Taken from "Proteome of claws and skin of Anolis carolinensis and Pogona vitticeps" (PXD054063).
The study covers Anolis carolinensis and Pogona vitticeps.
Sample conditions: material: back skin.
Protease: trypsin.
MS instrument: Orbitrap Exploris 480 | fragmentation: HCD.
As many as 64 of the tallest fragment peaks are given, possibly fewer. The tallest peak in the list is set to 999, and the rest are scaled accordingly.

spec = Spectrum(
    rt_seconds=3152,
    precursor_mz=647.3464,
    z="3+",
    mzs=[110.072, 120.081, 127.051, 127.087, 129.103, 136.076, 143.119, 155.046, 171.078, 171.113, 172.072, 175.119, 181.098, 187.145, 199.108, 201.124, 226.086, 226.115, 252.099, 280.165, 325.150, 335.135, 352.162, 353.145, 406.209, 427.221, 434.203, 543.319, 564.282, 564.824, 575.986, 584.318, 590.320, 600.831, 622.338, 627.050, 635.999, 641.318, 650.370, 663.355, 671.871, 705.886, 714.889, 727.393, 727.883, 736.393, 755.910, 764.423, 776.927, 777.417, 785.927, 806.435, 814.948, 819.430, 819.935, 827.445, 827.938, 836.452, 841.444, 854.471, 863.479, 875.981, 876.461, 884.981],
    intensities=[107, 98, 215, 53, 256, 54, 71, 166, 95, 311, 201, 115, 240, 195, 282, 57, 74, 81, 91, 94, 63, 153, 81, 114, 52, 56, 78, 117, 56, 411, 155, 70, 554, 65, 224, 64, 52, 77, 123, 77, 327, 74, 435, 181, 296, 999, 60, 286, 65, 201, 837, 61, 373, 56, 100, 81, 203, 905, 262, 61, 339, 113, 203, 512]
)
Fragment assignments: 110.072 (imm H), 120.081 (imm F), 155.046 (b2-NH3), 171.113 (int. PT-CO), 172.072 (b2), 175.119 (y1), 181.098 (int. PT-H2O), 199.108 (int. PT), 201.124 (int. TV), 252.099 (b3-NH3), 352.162 (b4-H2O), 353.145 (b4-NH3), 427.221 (int. PTVE), 564.824 (y9^2), 590.320 (y15^3), 622.338 (y10^2), 641.318 (int. PTVEVD), 663.355 (y11-NH3^2), 671.871 (y11^2), 727.393 (y12-H2O^2), 727.883 (y12-NH3^2), 736.393 (y12^2), 776.927 (y13-H2O^2), 777.417 (y13-NH3^2), 785.927 (y13^2), 827.445 (y14-H2O^2), 827.938 (y14-NH3^2), 836.452 (y14^2), 875.981 (y15-H2O^2), 876.461 (y15-NH3^2), 884.981 (y15^2)
Putative peptide: GNPTVEVDLHTAK(carb)GRFR
Conf.: probable, 85%
Mods: carbamylation on K13; Molecular formula: C83H134N28O26; Precursor error: +7.7 ppm; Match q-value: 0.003